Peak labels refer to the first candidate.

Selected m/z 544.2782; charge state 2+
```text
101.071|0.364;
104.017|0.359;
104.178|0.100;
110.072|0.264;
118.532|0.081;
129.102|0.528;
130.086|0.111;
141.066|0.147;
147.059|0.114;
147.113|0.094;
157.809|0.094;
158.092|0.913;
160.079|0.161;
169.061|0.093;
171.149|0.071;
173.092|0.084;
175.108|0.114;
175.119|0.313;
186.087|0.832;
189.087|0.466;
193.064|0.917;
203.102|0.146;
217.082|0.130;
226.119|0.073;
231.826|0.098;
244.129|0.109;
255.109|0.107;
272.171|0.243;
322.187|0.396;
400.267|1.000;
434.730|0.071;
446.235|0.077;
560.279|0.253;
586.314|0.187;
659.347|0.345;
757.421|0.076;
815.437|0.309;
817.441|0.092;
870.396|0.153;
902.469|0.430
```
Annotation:
mz,ion
175.119,y1
272.171,y2
446.235,y4
560.279,y5
659.347,y6
815.437,y8
902.469,y9
186.087,b2
169.061,b2-NH3
255.109,b3-H2O
158.092,a2
226.119,internal-SGV-H2O
244.129,internal-SGV
Sequence: NASGVVNSSPR
ID confidence: secure, 99%
Mods: none; Chemical formula: C43H74N16O17; Calculated monoisotopic mass: 1086.5418 Da; Mass error: +0.1 ppm; Share of listed intensity explained: 39%; Bond coverage: 7 of 10; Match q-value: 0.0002; Protein: Macoilin (Maco1, Q7TQE6); Protein's organism: Mus musculus; Residues whose order the peaks leave open: N1-A2, G4-V5

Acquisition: The material is from Mus musculus. Digestion was done with trypsin. Spectra from Q Exactive HF. These are deconvoluted peaks, so an ion of higher charge, the precursor included, can appear at its 1+ m/z.